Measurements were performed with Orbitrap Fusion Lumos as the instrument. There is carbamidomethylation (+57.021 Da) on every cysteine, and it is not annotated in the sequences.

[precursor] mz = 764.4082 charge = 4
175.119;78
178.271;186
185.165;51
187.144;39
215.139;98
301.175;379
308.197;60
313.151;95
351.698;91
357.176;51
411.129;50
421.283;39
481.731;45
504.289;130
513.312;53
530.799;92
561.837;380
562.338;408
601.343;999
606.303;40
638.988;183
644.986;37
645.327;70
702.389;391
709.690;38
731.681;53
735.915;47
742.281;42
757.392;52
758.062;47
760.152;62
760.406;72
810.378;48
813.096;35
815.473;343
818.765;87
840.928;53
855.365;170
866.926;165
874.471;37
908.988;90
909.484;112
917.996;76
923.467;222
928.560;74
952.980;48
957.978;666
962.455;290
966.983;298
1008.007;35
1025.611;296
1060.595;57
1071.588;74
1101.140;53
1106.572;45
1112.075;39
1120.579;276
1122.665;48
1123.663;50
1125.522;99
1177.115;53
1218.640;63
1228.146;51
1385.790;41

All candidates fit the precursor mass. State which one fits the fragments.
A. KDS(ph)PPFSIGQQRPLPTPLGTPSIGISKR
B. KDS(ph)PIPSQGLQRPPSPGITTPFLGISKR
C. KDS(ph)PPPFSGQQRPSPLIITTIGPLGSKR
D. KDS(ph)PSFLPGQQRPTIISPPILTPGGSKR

KDS(ph)PSFLPGQQRPTIISPPILTPGGSKR (D). For the b and y ions, the match counts are 2 for A, 2 for B, 4 for C and 24 for D.

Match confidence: 95%
What each peak is: y1+ = 175.119; internal TI-CO = 187.144; internal TI = 215.139; y6++ = 301.175; internal PPI = 308.197; b3-H3PO4+ = 313.151; y7++ = 351.698; b3+ = 411.129; internal PPIL = 421.283; y5+ = 504.289; y10++ = 513.312; y11++ = 561.837; y11++ iso1 = 562.338; y6+ = 601.343; b17+++ = 644.986; b17+++ iso1 = 645.327; y7+ = 702.389; b19+++ = 709.690; b6+ = 742.281; b7-H3PO4+ = 757.392; precursor-NH3++++ = 760.152; precursor-NH3++++ iso1 = 760.406; b14++ = 810.378; y8+ = 815.473; b22+++ = 818.765; b7+ = 855.365; b15++ = 866.926; b16-H3PO4++ = 874.471; b17-H3PO4++ = 917.996; b16++ = 923.467; y9+ = 928.560; b17-H2O++ = 957.978; b17++ = 966.983; y10+ = 1025.611; b20-H3PO4++ = 1071.588; b20-NH3++ = 1112.075; b20++ = 1120.579; y11+ = 1122.665; y11+ iso1 = 1123.663; b21++ = 1177.115; b22-H2O++ = 1218.640